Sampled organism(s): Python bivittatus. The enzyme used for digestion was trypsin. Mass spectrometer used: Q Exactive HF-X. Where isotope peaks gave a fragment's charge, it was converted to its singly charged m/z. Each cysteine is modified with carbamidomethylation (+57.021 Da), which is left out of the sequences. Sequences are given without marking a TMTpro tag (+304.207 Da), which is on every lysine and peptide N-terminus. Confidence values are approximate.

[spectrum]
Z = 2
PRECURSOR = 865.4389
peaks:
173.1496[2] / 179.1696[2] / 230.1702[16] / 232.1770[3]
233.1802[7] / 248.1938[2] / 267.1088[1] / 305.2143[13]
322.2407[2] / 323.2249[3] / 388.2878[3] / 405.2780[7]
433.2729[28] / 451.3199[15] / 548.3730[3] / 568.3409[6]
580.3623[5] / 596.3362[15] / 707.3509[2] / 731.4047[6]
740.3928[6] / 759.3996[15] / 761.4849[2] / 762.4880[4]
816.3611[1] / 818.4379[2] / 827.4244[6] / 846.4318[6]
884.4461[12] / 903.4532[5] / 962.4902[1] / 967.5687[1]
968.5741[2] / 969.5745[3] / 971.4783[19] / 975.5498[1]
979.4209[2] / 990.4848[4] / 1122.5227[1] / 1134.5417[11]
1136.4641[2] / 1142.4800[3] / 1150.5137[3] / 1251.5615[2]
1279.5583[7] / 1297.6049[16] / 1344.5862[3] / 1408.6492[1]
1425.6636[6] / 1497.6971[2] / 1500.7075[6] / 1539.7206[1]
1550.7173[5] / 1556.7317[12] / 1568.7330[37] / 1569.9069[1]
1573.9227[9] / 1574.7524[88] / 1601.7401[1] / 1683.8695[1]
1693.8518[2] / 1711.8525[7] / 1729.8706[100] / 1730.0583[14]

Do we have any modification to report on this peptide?
Nope.

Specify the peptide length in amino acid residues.
The peptide has 9 residues.

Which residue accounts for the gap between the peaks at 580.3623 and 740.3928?
Spacing 160.0305 -> cysteine (C) with carbamidomethylation, residue mass 160.0306.

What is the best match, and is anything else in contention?
QYYSGSCEK - 99%

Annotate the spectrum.
y1 = 451.32, y2 = 580.36, y3 = 740.39, y4 = 827.42, y5 = 884.45, y6 = 971.48, y7 = 1134.54, y8 = 1297.60, b1 = 433.27, b2 = 596.34, b3 = 759.40, b4 = 846.43, b5 = 903.45, b6 = 990.48, b7 = 1150.51, b8 = 1279.56, a1 = 405.28, a2 = 568.34, a3 = 731.40, a4 = 818.44, a6 = 962.49, a7 = 1122.52, a8 = 1251.56, precursor = 1729.87, cleaved tag = 305.21

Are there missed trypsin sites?
Zero.